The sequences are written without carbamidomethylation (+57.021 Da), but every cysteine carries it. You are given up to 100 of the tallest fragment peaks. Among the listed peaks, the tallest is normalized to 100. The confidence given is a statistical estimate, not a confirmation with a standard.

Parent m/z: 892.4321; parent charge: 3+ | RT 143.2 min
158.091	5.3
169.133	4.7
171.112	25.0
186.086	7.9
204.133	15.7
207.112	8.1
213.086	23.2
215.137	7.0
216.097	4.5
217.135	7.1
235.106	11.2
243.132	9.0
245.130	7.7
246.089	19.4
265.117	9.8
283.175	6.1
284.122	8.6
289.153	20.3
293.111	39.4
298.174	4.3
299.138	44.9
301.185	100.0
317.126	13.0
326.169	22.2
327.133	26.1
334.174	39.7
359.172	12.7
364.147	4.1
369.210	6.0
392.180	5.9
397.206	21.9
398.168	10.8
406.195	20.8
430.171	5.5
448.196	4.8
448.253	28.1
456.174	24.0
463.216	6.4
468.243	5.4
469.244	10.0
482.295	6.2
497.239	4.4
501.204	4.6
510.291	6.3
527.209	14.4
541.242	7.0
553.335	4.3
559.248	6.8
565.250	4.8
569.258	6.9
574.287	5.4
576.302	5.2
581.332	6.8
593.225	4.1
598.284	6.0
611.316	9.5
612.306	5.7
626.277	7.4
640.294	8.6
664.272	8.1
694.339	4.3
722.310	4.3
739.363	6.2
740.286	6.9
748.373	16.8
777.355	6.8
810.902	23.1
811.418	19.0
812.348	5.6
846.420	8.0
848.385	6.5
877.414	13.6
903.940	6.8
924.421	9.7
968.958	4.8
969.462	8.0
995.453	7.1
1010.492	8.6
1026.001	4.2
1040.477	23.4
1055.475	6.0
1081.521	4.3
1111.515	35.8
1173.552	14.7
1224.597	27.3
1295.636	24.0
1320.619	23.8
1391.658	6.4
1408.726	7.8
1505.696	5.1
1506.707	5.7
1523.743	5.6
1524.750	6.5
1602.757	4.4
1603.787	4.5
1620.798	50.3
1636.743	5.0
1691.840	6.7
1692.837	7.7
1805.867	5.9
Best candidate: VAYYELMNAPDLALAYEHYFPGK
Confidence in the match: 0.99
Other possibilities: none close
PTMs: none; Formula: C127H179N27O35S; Bonds covered: 20 of 22; Observed mass: 2674.274 Da; Stretches of unproven order: V1-A2, G22-K23
Peak identities: 204.133 y2; 301.185 y3; 448.253 y4; 611.316 y5; 748.373 y6; 877.414 y7; 1040.477 y8; 1111.515 y9; 1224.597 y10; 1295.636 y11; 1408.726 y12; 1523.743 y13; 1620.798 y14; 810.902 y14^2+; 1691.840 y15; 846.420 y15^2+; 1805.867 y16; 968.958 y17^2+; 171.112 b2; 334.174 b3; 497.239 b4; 626.277 b5; 739.363 b6; 1055.475 b9; 283.175 y3-H2O; 1506.707 y13-NH3; 469.244 a4; 598.284 a5; 158.091 int(NA-CO); 186.086 int(NA); 207.112 int(AY-CO); 213.086 int(PD); 215.137 int(EL-CO); 217.135 int(LM-CO); 235.106 int(AY); 243.132 int(EL); 245.130 int(LM); 246.089 int(MN); 265.117 int(YE-CO); 284.122 int(APD); 293.111 int(YE); 299.138 int(YY-CO); 317.126 int(MNA); 326.169 int(PDL); 327.133 int(YY); 359.172 int(LMN); 364.147 int(AYE); 397.206 int(APDL); 398.168 int(AYY); 406.195 int(YEL); 430.171 int(YEH); 448.196 int(HYF); 456.174 int(YYE); 501.204 int(AYEH); 510.291 int(PDLAL); 527.209 int(AYYE); 569.258 int(YYEL); 969.462 y17^2+ M+1; 1524.750 y13 M+1; 1692.837 y15 M+1

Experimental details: The digesting enzyme was trypsin. Mass spectrometer used: Q Exactive.